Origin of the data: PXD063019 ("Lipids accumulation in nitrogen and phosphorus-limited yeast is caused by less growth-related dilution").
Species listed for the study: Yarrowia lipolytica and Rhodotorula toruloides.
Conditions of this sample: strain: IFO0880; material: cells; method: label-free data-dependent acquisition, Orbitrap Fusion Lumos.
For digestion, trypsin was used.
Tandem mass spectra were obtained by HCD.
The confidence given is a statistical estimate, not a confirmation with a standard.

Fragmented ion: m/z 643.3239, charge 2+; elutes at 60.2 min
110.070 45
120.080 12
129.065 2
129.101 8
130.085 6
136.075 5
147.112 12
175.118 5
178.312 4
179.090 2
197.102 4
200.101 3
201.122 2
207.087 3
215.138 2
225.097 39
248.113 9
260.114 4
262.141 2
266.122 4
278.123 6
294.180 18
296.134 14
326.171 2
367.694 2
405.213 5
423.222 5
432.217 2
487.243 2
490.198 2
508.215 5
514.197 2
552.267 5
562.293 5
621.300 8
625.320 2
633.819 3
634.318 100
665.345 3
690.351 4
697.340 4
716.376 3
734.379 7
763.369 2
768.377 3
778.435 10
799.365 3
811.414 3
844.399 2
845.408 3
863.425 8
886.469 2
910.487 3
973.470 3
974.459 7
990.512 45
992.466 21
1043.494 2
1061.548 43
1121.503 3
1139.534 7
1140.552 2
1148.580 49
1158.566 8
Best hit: HSAPDLLEEFK
Confidence: 0.99
Modifications: none
Mass error: -1.4 ppm
Bonds covered: 9 of 10
Measured neutral mass: 1284.633 Da
Stretches of unproven order: P4-D5
Peak labels:
110.070 45 imm(H)
120.080 12 imm(F)
129.065 2 n/a
129.101 8 y1-H2O
130.085 6 y1-NH3
136.075 5 n/a
147.112 12 y1
175.118 5 n/a
178.312 4 n/a
179.090 2 n/a
197.102 4 a2
200.101 3 n/a
201.122 2 n/a
207.087 3 b2-H2O
215.138 2 n/a
225.097 39 b2
248.113 9 n/a
260.114 4 n/a
262.141 2 n/a
266.122 4 n/a
278.123 6 b3-H2O
294.180 18 y2
296.134 14 b3
326.171 2 int. PDL
367.694 2 b7^2
405.213 5 y3-H2O
423.222 5 y3
432.217 2 b8^2
487.243 2 y8-NH3^2
490.198 2 b5-H2O
508.215 5 b5
514.197 2 n/a
552.267 5 y4
562.293 5 n/a
621.300 8 b6
625.320 2 n/a
633.819 3 n/a
634.318 100 precursor-H2O^2
665.345 3 y5
690.351 4 n/a
697.340 4 int. PDLLEE
716.376 3 b7-H2O
734.379 7 b7
763.369 2 n/a
768.377 3 n/a
778.435 10 y6
799.365 3 n/a
811.414 3 n/a
844.399 2 n/a
845.408 3 b8-H2O
863.425 8 b8
886.469 2 n/a
910.487 3 n/a
973.470 3 y8-NH3
974.459 7 b9-H2O
990.512 45 y8
992.466 21 b9
1043.494 2 n/a
1061.548 43 y9
1121.503 3 n/a
1139.534 7 b10
1140.552 2 n/a
1148.580 49 y10
1158.566 8 n/a